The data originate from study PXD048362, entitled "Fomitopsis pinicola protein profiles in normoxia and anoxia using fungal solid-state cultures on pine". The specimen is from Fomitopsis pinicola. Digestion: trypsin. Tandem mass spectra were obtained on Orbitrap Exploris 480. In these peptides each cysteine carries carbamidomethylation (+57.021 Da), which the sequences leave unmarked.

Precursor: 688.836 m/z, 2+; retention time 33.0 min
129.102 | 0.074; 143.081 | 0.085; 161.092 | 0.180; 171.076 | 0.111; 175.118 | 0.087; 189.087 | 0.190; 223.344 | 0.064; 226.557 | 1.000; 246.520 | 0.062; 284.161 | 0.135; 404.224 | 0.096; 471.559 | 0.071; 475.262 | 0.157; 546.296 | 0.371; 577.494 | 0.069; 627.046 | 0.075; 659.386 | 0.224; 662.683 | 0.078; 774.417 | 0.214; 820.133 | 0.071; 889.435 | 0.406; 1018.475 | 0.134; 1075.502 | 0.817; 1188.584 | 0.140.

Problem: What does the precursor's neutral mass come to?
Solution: 1375.657 Da, calculated as (m/z − 1.00728) × 2.

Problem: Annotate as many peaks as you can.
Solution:
* 175.118 = y1 +R
* 404.224 = y3 +TQ
* 475.262 = y4 +A
* 546.296 = y5 +A
* 659.386 = y6 +I
* 774.417 = y7 +D
* 889.435 = y8 +D
* 1018.475 = y9 +E
* 1075.502 = y10 +G
* 1188.584 = y11 +L
* 189.087 = b2 +ST
* 171.076 = b2-H2O
* 284.161 = b3-H2O
* 161.092 = a2
* 143.081 = internal AA

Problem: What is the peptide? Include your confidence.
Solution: STLGEDDIAATQR (secure, 99%)

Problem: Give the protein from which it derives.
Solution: Cytochrome P450 (FOMPIDRAFT_38782, S8EK59, Fomitopsis schrenkii), residues 274 to 286.

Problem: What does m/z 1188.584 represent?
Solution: The peak at m/z 1188.584 comes from y11, that is, the last 11 residues (LGEDDIAATQR), charge 1+.

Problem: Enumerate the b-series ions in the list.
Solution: b2.